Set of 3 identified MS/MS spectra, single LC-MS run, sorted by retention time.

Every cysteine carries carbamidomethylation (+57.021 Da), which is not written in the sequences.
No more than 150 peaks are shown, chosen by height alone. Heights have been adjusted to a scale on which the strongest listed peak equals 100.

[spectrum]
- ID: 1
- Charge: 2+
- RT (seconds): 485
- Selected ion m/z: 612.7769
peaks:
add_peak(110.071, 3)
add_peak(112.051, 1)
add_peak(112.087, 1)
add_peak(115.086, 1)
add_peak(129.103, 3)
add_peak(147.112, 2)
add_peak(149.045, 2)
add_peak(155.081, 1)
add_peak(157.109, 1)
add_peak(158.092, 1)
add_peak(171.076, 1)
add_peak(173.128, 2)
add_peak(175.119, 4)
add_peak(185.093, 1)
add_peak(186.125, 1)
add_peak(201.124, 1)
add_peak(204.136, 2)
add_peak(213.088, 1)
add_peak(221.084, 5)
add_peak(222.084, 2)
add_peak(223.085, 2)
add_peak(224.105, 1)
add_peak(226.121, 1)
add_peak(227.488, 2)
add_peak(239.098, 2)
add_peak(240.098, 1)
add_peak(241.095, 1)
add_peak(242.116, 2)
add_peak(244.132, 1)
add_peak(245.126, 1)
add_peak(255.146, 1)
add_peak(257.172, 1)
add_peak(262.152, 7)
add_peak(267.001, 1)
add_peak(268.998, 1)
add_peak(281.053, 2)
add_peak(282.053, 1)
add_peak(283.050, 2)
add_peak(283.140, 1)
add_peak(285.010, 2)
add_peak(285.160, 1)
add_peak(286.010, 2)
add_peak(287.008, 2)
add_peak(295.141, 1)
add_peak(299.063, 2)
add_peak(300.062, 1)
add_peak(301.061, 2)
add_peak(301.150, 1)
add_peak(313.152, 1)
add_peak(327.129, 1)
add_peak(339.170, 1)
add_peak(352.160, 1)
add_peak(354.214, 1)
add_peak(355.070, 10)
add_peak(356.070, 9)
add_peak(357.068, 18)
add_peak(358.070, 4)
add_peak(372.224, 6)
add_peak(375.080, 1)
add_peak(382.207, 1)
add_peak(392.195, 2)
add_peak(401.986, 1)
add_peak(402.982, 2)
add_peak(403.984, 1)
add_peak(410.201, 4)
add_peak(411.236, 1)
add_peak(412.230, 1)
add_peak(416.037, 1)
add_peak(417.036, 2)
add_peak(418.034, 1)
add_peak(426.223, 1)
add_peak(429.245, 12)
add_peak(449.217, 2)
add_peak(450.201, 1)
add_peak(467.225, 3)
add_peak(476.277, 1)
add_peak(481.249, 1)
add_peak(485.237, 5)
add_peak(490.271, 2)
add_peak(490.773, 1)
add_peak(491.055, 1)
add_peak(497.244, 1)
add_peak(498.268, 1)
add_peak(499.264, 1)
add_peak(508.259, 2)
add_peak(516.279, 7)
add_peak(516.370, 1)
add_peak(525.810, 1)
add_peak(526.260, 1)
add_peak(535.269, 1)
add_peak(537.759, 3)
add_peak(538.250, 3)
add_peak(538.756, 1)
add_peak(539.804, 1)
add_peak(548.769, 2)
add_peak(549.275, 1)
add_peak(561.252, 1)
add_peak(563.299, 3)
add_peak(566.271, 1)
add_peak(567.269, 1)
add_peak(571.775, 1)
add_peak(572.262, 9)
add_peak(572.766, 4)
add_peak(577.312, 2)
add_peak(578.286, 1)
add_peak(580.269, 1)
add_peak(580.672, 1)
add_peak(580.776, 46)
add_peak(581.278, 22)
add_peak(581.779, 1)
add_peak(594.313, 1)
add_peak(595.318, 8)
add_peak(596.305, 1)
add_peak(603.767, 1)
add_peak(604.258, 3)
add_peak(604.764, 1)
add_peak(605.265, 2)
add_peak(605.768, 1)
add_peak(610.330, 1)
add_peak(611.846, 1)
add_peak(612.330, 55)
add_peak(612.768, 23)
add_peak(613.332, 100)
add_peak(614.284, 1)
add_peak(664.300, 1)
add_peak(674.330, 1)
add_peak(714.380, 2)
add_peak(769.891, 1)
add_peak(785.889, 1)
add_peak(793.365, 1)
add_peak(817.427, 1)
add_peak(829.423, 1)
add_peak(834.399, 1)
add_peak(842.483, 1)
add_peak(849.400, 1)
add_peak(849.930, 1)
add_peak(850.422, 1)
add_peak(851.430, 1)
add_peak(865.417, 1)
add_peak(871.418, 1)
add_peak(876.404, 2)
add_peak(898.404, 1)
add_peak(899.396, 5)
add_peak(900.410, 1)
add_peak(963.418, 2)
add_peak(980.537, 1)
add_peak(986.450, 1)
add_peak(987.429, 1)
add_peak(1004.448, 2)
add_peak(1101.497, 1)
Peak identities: 175.12 -> y1 +R | 262.15 -> y2 +S | 664.30 -> y5 +LCE | 793.37 -> y6 +E | 561.25 -> b4 | 674.33 -> b5 +L | 963.42 -> b7 +CE | 157.11 -> y1-H2O | 158.09 -> y1-NH3 | 245.13 -> y2-NH3 | 1004.45 -> y8-CH4SO | 497.24 -> b4-CH4SO | 610.33 -> b5-CH4SO | 257.17 -> a2 | 580.78 -> precursor-CH4SO 2+ | 603.77 -> precursor-H2O 2+ | 604.26 -> precursor-NH3 2+ | 112.09 -> immonium R-NH3 | 581.28 -> precursor-CH4SO 2+ iso1 | 581.78 -> precursor-CH4SO 2+ iso2 | 604.76 -> precursor-NH3 2+ iso1 | 605.27 -> precursor-NH3 2+ iso2 | 605.77 -> precursor-NH3 2+ iso3
Best candidate: RQM(+15.99)ELCESR
Confidence in the match: fairly confident, 90%
Precursor mass error: +0.5 ppm; Protein match: Desmoplakin (DSP, E1BKT9); Observed mass: 1223.539 Da

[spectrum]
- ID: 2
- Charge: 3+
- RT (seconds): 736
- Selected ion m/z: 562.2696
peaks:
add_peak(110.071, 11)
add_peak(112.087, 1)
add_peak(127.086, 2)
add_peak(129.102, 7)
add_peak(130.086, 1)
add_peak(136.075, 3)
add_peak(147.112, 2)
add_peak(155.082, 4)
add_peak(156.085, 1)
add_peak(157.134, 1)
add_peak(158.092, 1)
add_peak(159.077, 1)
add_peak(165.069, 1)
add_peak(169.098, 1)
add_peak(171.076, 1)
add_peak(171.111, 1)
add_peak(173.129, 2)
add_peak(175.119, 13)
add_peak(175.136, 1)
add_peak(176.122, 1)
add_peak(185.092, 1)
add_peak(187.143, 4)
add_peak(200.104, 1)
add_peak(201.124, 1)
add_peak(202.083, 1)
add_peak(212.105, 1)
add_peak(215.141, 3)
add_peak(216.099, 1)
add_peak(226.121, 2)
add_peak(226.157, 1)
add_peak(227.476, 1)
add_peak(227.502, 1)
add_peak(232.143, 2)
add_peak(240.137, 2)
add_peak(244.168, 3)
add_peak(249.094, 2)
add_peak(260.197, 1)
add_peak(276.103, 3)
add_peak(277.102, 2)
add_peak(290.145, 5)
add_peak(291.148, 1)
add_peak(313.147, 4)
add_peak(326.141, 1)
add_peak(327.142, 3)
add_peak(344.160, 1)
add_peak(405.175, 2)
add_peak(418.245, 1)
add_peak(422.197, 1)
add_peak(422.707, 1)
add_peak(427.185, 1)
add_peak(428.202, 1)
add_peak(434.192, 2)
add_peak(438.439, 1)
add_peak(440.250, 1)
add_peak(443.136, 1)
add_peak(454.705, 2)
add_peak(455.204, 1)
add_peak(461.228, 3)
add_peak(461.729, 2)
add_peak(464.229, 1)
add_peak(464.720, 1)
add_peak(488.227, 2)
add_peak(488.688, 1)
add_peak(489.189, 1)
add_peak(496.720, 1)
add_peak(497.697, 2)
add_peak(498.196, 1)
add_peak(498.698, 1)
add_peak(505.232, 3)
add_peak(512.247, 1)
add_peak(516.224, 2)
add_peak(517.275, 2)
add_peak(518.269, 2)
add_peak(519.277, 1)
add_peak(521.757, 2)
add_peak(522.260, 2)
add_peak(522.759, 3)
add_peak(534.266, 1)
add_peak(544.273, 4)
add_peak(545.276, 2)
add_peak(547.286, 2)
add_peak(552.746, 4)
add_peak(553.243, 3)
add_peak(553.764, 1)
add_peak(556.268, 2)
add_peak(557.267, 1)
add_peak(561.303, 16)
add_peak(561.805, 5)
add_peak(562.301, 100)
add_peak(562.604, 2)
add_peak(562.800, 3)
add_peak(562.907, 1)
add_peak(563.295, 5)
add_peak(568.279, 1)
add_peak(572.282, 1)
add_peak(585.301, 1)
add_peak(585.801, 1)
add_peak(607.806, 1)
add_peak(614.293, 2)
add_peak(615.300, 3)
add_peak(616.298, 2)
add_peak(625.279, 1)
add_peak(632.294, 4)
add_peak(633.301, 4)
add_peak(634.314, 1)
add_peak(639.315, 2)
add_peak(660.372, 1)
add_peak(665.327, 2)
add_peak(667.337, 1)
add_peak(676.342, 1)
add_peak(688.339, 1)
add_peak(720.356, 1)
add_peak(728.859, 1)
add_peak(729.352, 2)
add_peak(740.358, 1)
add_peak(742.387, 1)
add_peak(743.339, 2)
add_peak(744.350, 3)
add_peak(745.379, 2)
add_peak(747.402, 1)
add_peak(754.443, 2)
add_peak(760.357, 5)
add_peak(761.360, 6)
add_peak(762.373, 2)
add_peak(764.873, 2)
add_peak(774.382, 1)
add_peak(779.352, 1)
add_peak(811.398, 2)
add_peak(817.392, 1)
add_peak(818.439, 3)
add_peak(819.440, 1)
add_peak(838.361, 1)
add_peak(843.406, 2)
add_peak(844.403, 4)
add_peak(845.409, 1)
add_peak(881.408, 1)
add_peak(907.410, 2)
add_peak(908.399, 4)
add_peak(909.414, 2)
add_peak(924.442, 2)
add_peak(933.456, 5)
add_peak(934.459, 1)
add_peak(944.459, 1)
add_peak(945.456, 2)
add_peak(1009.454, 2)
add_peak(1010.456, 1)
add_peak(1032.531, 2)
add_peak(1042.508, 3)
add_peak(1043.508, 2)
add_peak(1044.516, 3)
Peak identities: 175.12 -> y1 +R | 290.15 -> y2 +D | 418.25 -> y3 +K | 547.29 -> y4 +E | 660.37 -> y5 +L | 747.40 -> y6 +S | 818.44 -> y7 +A | 933.46 -> y8 +D | 1032.53 -> y9 +V | 585.30 -> y10 2+ +H | 774.38 -> y13 2+ +SQY | 516.22 -> b4 | 327.14 -> b5 2+ +H | 434.19 -> b7 2+ +VD | 158.09 -> y1-NH3 | 625.28 -> b11-H2O 2+ | 488.23 -> a4 | 556.27 -> precursor-H2O 3+ | 110.07 -> immonium H | 112.09 -> immonium R-NH3 | 136.08 -> immonium Y | 176.12 -> y1 iso1 | 291.15 -> y2 iso1 | 585.80 -> y10 2+ iso1 | 819.44 -> y7 iso1 | 934.46 -> y8 iso1
Best candidate: HSQYHVDASLEKDR
Confidence in the match: confident, 99%
Precursor mass error: -5.6 ppm; Protein match: Serine/threonine-protein phosphatase PGAM5, mitochondrial (PGAM5, E1BIE7); Observed mass: 1683.787 Da

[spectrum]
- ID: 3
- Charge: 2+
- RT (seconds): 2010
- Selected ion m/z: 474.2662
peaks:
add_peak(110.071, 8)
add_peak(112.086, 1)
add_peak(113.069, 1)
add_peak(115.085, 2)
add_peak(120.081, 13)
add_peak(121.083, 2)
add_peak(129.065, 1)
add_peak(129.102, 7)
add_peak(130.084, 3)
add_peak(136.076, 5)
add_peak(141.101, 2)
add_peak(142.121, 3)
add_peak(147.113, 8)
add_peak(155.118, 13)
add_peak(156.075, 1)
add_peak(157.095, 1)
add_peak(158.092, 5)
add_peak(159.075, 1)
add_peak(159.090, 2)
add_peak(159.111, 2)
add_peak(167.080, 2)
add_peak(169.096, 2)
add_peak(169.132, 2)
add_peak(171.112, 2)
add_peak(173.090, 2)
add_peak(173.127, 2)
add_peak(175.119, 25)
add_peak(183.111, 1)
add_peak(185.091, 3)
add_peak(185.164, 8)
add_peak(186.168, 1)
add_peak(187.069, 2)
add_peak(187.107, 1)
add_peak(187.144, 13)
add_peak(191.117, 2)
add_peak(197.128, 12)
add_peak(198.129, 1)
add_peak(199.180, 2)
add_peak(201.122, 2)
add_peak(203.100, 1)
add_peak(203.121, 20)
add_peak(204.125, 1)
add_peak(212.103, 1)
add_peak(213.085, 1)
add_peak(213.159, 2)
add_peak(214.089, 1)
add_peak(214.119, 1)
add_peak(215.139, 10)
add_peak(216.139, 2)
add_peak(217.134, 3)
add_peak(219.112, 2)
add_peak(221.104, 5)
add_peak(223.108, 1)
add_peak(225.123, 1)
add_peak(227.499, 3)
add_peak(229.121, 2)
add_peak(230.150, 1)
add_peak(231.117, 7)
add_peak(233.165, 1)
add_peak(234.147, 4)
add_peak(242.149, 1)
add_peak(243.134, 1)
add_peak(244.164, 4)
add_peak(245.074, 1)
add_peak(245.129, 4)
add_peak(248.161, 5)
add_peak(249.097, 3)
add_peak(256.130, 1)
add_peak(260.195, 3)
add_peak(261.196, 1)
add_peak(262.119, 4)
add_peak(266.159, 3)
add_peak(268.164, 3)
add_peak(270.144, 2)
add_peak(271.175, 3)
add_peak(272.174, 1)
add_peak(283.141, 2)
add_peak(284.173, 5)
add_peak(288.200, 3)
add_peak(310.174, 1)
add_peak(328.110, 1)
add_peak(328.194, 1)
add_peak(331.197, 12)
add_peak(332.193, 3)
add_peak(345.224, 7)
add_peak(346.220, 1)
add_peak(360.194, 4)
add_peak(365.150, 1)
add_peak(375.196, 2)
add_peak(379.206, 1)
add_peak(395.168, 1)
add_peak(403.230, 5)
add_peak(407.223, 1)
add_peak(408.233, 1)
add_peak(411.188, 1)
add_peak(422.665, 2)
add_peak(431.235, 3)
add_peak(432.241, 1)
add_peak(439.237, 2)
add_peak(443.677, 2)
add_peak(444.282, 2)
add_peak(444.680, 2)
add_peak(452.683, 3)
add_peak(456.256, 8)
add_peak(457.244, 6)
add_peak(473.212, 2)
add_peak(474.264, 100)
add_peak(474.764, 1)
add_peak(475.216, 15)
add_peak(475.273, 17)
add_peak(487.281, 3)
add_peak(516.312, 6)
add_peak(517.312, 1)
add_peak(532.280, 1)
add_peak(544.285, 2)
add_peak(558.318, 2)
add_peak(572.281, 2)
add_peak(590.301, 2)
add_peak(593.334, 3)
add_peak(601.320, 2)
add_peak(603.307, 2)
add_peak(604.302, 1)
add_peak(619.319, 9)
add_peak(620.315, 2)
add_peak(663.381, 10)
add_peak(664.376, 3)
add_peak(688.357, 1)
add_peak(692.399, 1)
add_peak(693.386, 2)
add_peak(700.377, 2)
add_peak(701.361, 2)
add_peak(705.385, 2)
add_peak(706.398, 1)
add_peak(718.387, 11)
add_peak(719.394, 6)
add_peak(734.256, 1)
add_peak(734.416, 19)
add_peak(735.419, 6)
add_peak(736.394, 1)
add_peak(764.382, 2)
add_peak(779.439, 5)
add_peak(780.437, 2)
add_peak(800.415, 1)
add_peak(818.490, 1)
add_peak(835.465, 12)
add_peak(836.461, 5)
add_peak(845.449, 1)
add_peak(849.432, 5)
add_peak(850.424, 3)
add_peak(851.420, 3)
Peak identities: 147.11 -> y1 +K | 234.15 -> y2 +S | 331.20 -> y3 +P | 444.28 -> y4 +I | 558.32 -> y5 +N | 705.39 -> y6 +F | 818.49 -> y7 +I | 243.13 -> b2 +EI | 129.10 -> y1-H2O | 130.08 -> y1-NH3 | 688.36 -> y6-NH3 | 225.12 -> b2-H2O | 215.14 -> a2 | 474.26 -> precursor 2+ | 120.08 -> immonium F | 121.08 -> immonium F iso1 | 474.76 -> precursor 2+ iso1
Best candidate: EIFNIPSK
Confidence in the match: fairly confident, 90%
Precursor mass error: +5.8 ppm; Protein match: Desmocollin-3 (DSC3, Q28060); Observed mass: 946.518 Da

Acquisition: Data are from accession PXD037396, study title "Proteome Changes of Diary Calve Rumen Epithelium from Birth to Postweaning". Source organism: Bos taurus. Sample details: strain: Holstein; material: rumen epithelium. Protease used: trypsin. The fragmentation method was HCD, and the measurements were made on Q Exactive HF.